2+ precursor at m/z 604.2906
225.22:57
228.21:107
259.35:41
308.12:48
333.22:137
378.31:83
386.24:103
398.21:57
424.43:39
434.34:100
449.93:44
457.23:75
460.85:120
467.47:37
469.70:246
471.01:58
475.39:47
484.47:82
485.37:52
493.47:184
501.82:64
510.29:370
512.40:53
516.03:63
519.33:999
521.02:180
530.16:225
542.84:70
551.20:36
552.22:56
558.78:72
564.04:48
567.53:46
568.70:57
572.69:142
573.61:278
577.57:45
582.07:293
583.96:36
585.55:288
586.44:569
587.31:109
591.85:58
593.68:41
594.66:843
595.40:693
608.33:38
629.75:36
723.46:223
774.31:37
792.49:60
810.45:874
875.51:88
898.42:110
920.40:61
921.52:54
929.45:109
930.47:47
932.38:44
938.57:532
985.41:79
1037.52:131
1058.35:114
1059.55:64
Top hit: unassigned
Precursor neutral mass: 1206.567 Da

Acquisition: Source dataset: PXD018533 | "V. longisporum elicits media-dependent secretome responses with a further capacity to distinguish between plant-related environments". The origin of the sample is Verticillium longisporum. Experimental condition: strain: Vl43; material: culture supernatant (exoproteome); medium: simulated xylem medium; time: 4 days in test medium after 4 days pre-culture. Digested with trypsin. MS2 spectra: CID, acquired on LTQ Orbitrap Velos. MS2 resolution: low (0.5 m/z tolerance).